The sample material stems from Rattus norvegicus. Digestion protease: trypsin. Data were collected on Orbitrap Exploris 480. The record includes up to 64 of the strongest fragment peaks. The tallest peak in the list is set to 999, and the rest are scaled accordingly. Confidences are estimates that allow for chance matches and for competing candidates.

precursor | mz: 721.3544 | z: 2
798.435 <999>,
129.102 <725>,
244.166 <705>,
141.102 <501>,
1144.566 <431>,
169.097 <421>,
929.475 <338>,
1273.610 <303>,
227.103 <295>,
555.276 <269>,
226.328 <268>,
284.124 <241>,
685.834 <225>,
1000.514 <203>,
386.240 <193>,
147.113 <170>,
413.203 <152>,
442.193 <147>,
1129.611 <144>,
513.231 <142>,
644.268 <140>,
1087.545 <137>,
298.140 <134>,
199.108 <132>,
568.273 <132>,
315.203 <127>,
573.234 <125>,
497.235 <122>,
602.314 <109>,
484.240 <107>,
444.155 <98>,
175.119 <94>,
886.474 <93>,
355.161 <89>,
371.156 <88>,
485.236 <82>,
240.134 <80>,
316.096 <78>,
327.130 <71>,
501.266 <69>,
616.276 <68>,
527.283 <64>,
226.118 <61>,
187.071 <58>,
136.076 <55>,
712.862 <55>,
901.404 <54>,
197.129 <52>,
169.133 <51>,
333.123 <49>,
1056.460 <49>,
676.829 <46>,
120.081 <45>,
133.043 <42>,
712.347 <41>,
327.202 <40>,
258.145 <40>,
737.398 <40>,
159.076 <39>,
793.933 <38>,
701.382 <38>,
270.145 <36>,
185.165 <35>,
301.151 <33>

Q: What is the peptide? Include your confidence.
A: {"APEGSAMPVTDAAPK": "99%"}

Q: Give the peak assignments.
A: y1-H2O 129.102 | a2 141.102 | y1 147.113 | int SA 159.076 | b2 169.097 | int PV-CO 169.133 | int EG 187.071 | int PV 197.129 | int PE-CO 199.108 | int PE 227.103 | int AAP 240.134 | y2 244.166 | a3 270.145 | int PEG 284.124 | b3 298.140 | y3 315.203 | b4 355.161 | int PEGS 371.156 | y4 386.240 | int PVTD 413.203 | b5 442.193 | y5-NH3 484.240 | a6 485.236 | y5 501.266 | b6 513.231 | int PVTDAA 555.276 | int PEGSAM 573.234 | y6 602.314 | a7 616.276 | b7 644.268 | y14-H2O++ 676.829 | y14++ 685.834 | y7 701.382 | precursor-H2O++ 712.347 | y8 798.435 | y9 929.475 | y10 1000.514 | b11 1056.460 | y11 1087.545 | y12 1144.566 | y13 1273.610

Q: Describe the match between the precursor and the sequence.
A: The m/z calculates to 721.3532, so the error is +1.6 ppm.

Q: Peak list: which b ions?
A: b2, b3, b4, b5, b6, b7 and b11.

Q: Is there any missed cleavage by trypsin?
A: No missed sites.